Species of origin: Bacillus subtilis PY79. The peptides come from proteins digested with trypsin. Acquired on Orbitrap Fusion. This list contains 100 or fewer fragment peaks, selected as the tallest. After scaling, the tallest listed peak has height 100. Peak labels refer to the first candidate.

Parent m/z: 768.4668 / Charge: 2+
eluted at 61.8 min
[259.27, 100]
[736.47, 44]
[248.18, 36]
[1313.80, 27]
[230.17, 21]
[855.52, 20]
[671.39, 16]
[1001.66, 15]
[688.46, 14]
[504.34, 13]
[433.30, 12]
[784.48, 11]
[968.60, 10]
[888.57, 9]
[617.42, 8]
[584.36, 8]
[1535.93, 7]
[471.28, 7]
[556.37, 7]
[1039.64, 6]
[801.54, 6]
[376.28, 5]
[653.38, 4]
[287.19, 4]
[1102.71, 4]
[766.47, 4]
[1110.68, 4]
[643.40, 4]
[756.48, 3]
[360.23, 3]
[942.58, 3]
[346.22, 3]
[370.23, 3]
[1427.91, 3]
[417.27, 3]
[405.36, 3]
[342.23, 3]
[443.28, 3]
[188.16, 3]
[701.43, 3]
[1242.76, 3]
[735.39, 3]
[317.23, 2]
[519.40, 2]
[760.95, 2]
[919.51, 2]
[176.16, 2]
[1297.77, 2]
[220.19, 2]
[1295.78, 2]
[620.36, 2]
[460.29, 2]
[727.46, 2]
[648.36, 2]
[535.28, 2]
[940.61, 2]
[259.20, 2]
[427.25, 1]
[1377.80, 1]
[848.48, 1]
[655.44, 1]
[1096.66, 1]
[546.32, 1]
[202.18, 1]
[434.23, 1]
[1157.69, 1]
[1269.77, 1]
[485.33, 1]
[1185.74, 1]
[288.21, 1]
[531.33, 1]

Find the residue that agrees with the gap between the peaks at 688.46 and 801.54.
Gap of 113.08 observed, consistent with residue mass 113.08 for leucine or isoleucine (L/I).

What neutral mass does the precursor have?
Neutral mass = 2 × (m/z − 1.00728) = 1534.919 Da.

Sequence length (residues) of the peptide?
Residues: 11.

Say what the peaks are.
376.28 y1 +K[TMT6plex], 433.30 y2 +G, 504.34 y3 +A, 617.42 y4 +L, 688.46 y5 +A, 801.54 y6 +I, 888.57 y7 +S, 1001.66 y8 +L, 1102.71 y9 +T, 287.19 b1 +[TMT6plex]-G, 434.23 b2 +M[Oxidation], 535.28 b3 +T, 648.36 b4 +L, 735.39 b5 +S, 848.48 b6 +I, 919.51 b7 +A, 1185.74 y10-CH4SO, 370.23 b2-CH4SO, 471.28 b3-CH4SO, 584.36 b4-CH4SO, 671.39 b5-CH4SO, 784.48 b6-CH4SO, 855.52 b7-CH4SO, 968.60 b8-CH4SO, 1039.64 b9-CH4SO, 1096.66 b10-CH4SO, 259.20 a1, 620.36 a4, 736.47 precursor-CH4SO++, 1535.93 precursor, 230.17 cleaved tag

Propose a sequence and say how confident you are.
[TMT6plex]-GM[Oxidation]TLSIALAGK[TMT6plex]
How sure: 99%

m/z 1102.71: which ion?
The peak at m/z 1102.71 is assigned to y9, which represents the last 9 residues (TLSIALAGK), charge 1+.

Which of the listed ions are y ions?
y1, y2, y3, y4, y5, y6, y7, y8 and y9.

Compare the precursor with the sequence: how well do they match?
A theoretical m/z of 768.4652 puts the error at +2.1 ppm.

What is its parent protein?
Iron-sulfur cluster assembly protein SufB (sufB, O32162), residues 311 to 321.